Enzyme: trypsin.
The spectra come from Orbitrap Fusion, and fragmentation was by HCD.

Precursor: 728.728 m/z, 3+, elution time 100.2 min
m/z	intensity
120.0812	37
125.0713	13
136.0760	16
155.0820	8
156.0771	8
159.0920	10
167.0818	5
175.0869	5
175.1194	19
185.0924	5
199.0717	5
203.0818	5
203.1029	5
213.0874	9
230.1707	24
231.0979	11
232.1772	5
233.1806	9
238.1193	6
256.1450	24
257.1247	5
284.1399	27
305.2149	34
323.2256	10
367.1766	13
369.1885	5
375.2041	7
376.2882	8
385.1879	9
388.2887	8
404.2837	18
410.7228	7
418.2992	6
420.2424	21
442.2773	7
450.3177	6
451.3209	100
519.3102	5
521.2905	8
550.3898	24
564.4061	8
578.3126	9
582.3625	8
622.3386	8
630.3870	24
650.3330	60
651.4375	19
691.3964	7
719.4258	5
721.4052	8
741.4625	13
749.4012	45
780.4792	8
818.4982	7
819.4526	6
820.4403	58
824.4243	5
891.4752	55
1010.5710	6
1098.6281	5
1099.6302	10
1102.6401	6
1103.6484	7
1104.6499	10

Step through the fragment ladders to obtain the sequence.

The precursor at m/z 728.728 with charge 3+ has a neutral mass of 2183.162 Da.

y series, read from the C-terminus, beginning at water plus a proton (19.018):
y1 451.3209: +432.3031 = K(+304.21)
y2 550.3898: +99.0689 = V
y3 651.4375: +101.0477 = T
y4 780.4792: +129.0417 = E
y6 1010.5710: +230.0918 = a gap, perhaps E + T, or M + V
Whole peptide (MH+) minus the last y ion: 1173.60 = an unresolved gap

b ions, from the N-terminus, starting at a proton (1.007):
b1 420.2424: +419.2351 = D with the terminal +304.21
b2 521.2905: +101.0481 = T
b3 650.3330: +129.0425 = E
b4 749.4012: +99.0682 = V
b5 820.4403: +71.0391 = A
b6 891.4752: +71.0349 = A

The complement of y 1010.5710 lies 283.13 from b 891.4752: a gap, perhaps P + W

Reading, N- to C-terminus: (+304.21)-DTEVAA<283.13><230.0918>ETVK(+304.21) (unresolved stretches are given as masses).

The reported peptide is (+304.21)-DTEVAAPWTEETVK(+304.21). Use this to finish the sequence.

- PW: calculated 283.132, observed 283.13
- TE: calculated 230.090, observed 230.0918
Total: 2183.161 Da calculated, 2183.162 Da from the precursor.

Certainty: 99%
Interpreted peaks:
* 451.32 = y1
* 550.39 = y2
* 651.44 = y3
* 780.48 = y4
* 1010.57 = y6
* 420.24 = b1
* 521.29 = b2
* 650.33 = b3
* 749.40 = b4
* 820.44 = b5
* 891.48 = b6
* 622.34 = a3
* 721.41 = a4
* 203.10 = internal-TE-CO
* 213.09 = internal-TE-H2O
* 231.10 = internal-TE
* 256.15 = internal-PW-CO
* 284.14 = internal-PW
* 367.18 = internal-PWT-H2O
* 385.19 = internal-PWT
* 159.09 = imm W
* 305.21 = tag ion